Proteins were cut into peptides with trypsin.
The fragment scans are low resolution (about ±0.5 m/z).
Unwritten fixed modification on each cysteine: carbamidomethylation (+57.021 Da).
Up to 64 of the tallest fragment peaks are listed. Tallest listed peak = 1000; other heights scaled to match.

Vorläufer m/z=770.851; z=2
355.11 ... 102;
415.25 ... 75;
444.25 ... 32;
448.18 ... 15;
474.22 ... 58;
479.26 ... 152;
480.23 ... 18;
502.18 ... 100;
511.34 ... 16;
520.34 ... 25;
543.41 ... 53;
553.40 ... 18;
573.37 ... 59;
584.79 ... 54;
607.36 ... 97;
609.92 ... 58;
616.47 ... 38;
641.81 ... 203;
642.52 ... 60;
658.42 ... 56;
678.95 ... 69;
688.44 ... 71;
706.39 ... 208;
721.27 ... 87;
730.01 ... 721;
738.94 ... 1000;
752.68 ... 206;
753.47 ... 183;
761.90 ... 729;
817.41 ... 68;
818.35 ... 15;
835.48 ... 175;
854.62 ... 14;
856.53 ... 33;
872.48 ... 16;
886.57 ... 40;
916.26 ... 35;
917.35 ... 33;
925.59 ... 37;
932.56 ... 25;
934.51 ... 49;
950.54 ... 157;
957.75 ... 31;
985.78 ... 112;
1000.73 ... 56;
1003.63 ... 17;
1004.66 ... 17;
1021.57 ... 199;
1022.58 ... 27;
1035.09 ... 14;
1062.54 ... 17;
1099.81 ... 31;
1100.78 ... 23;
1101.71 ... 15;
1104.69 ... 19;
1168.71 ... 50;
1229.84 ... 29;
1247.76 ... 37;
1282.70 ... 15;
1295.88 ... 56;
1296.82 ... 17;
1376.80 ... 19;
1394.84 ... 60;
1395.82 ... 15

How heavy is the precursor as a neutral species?
It is 1539.687 Da, since (m/z − 1.00728) × 2 gives that value.

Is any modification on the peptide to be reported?
Yes. Present: oxidation on M12.

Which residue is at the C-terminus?
Lysine (K).

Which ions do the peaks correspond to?
479.26 (y4) | 607.36 (y5 +K) | 835.48 (y7 +EV) | 950.54 (y8 +D) | 1021.57 (y9 +A) | 1168.71 (y10 +F) | 584.79 (y10++) | 641.81 (y11++ +N) | 520.34 (b4) | 934.51 (b8) | 1062.54 (b9 +K) | 1247.76 (b11 +GQ) | 932.56 (y8-H2O) | 355.11 (b3-H2O) | 502.18 (b4-H2O) | 573.37 (b5-H2O) | 706.39 (y6 or b6) | 761.90 (precursor-H2O++) | 480.23 (y4 13C) | 1022.58 (y9 13C)

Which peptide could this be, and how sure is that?
#1 EENFADEVKGQM[Oxidation]K (confidence 99%)

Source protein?
Elongation factor Ts (tsf, A6QGF7), residues 281 to 293.

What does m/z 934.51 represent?
The peak at m/z 934.51 is b8: the first 8 residues (EENFADEV), charge 1+.

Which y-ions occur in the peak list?
y4, y5, y7, y8, y9, y10 and y11.